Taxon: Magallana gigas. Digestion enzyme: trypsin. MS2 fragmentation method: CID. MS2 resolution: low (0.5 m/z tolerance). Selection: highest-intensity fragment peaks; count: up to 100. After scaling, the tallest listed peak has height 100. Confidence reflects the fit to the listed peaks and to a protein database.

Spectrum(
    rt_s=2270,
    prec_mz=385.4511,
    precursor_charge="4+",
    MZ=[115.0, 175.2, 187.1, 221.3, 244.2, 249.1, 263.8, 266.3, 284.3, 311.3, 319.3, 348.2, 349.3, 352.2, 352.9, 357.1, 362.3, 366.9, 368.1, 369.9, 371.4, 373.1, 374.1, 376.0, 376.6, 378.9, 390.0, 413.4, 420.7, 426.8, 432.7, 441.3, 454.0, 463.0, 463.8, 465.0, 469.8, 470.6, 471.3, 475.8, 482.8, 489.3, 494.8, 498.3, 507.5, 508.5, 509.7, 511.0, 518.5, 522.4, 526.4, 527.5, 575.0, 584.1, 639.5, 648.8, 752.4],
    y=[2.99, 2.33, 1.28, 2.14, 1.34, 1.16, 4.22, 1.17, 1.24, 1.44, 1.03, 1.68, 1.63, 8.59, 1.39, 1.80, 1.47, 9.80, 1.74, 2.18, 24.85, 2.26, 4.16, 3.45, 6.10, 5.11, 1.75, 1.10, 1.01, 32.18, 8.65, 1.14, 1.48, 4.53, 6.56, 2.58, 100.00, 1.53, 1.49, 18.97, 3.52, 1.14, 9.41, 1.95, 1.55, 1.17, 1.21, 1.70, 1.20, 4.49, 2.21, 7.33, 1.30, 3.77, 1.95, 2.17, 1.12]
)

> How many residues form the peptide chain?
13 amino acid residues.

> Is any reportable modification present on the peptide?
No, there is none to report.

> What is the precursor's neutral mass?
It is 1537.775 Da, since (m/z − 1.00728) × 4 gives that value.

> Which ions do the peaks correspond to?
b2 at 115.0 | y4^2+ at 263.8 | y8^3+ at 352.2 | b4 at 373.1 | y10-H2O^3+ at 426.8 | y10^3+ at 432.7 | y7^2+ at 463.0 | y11-H2O^3+ at 469.8 | y11^3+ at 475.8 | y12^3+ at 494.8 | y4 at 526.4 | y8^2+ at 527.5 | y9^2+ at 584.1

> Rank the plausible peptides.
1. GGEELERIELEHK 99%